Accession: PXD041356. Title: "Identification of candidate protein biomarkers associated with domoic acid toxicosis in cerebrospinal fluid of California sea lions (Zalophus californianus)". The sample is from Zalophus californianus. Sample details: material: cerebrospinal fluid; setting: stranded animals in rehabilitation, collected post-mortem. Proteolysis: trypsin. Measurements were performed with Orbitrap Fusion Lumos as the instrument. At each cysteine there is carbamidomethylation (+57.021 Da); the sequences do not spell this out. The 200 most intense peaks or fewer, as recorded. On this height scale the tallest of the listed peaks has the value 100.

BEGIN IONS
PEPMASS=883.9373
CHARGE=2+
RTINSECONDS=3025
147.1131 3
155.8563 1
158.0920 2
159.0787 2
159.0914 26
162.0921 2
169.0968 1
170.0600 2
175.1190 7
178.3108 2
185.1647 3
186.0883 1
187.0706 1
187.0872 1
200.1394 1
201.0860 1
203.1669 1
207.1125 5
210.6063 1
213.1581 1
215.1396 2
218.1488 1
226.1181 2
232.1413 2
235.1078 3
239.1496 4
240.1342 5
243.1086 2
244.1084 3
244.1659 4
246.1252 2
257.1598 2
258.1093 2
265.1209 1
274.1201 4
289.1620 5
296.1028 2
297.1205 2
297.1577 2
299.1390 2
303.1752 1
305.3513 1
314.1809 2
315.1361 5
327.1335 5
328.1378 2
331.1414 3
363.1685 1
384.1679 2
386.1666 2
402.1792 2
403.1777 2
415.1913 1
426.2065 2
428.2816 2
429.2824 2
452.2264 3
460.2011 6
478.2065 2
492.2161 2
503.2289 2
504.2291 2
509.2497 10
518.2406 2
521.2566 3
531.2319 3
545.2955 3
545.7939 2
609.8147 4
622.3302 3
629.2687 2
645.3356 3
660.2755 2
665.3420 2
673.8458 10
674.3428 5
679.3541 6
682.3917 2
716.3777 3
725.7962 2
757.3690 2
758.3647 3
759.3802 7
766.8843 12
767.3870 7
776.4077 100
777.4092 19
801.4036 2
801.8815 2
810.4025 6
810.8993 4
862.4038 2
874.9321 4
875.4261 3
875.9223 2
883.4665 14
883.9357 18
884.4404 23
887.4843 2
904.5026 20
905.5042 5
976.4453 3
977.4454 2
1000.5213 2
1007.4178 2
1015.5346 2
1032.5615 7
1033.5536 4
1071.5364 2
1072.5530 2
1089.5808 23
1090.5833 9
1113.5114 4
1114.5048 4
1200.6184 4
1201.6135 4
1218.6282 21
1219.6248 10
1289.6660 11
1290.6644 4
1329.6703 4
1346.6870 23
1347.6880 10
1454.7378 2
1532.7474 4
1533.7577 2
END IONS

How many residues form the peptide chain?
Number of residues: 17.

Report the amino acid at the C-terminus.
R (arginine).

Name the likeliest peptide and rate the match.
FSWGAEGQKPGLGYGGR
Probability correct: 99%
Runners-up: -

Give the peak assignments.
y1-NH3 = 158.0920, EG-CO internal = 159.0787, W immonium = 159.0914, y1 = 175.1190, GQ internal = 186.0883, EG internal = 187.0706, AE internal = 201.0860, a2 = 207.1125, y2 = 232.1413, b2 = 235.1078, WG internal = 244.1084, SW-CO internal = 246.1252, QK internal = 257.1598, GAE internal = 258.1093, SW internal = 274.1201, y3 = 289.1620, GQK internal = 314.1809, SWG internal = 331.1414, AEGQ internal = 386.1666, SWGA internal = 402.1792, b3-H2O = 403.1777, y4 = 452.2264, b4-H2O = 460.2011, b4 = 478.2065, y5-NH3 = 492.2161, y5 = 509.2497, b5-H2O = 531.2319, y11 2+ = 545.2955, y11 2+ iso1 = 545.7939, y12 2+ = 609.8147, y6 = 622.3302, y13 2+ = 645.3356, b6-H2O = 660.2755, y14 2+ = 673.8458, y14 2+ iso1 = 674.3428, y7 = 679.3541, y15-NH3 2+ = 758.3647, y8-NH3 = 759.3802, y15 2+ = 766.8843, y15 2+ iso1 = 767.3870, y8 = 776.4077, y8 iso1 = 777.4092, y16-H2O 2+ = 801.4036, y16-NH3 2+ = 801.8815, y16 2+ = 810.4025, y16 2+ iso1 = 810.8993, parent-H2O 2+ = 874.9321, parent-H2O 2+ iso1 = 875.4261, parent-H2O 2+ iso2 = 875.9223, parent 2+ = 883.9357, parent 2+ iso1 = 884.4404, y9-NH3 = 887.4843, y9 = 904.5026, y9 iso1 = 905.5042, y10-NH3 = 1015.5346, y10 = 1032.5615, y11-NH3 = 1072.5530, y11 = 1089.5808, y11 iso1 = 1090.5833, y12-H2O = 1200.6184, y12-H2O iso1 = 1201.6135, y12 = 1218.6282, y12 iso1 = 1219.6248, y13 = 1289.6660, y13 iso1 = 1290.6644, y14-NH3 = 1329.6703, y14 = 1346.6870, y14 iso1 = 1347.6880, y15 = 1532.7474, y15 iso1 = 1533.7577

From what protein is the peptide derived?
Myelin basic protein (LOC113912685, A0A6J2BJE3), residues 275 to 291.

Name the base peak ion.
You are looking at y8 at m/z 776.4077, which corresponds to the last 8 residues (PGLGYGGR), charge 1+.